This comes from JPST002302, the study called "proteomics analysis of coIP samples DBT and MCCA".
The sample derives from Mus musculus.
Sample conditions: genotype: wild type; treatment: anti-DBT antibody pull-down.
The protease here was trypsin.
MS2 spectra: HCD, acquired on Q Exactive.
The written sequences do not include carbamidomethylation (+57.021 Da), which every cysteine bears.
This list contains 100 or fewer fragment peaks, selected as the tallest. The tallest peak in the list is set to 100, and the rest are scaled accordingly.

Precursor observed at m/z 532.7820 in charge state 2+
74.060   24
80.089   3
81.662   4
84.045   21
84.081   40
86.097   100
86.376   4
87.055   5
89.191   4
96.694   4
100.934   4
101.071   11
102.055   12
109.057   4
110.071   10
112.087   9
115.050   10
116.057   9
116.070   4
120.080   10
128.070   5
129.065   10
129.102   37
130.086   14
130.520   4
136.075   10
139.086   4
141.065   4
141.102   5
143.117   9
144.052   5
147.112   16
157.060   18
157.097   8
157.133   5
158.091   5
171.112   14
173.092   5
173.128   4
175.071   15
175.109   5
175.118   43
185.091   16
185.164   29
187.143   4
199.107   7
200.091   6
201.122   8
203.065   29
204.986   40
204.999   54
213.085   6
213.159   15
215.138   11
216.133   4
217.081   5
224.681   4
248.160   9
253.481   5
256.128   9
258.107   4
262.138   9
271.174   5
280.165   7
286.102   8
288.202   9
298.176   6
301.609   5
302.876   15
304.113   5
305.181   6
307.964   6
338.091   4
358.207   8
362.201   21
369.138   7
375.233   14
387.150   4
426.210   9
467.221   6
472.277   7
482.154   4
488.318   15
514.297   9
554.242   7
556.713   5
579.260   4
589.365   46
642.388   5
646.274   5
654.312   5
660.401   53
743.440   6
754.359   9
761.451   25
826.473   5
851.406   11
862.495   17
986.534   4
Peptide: DSTTLGKGGTK
Confidence: confident, 99%
Could also be: -
Mods: none; Mass error: -1.4 ppm; Protein match: Transcription factor Sp7 (Sp7, Q8VI67); Position in protein: 35-45; Protein's organism: Mus musculus; Neutral mass: 1063.549 Da
Explained peaks: immonium T at 74.060; immonium K-NH3 at 84.081; immonium L/I at 86.097; y1-H2O at 129.102; y1-NH3 at 130.086; y1 at 147.112; a2 at 175.071; b2 at 203.065; y2 at 248.160; b3-H2O at 286.102; b3 at 304.113; y3 at 305.181; y4 at 362.201; b4-H2O at 387.150; y7-H2O at 642.388; y7 at 660.401; y8-H2O at 743.440; y8 at 761.451; y9 at 862.495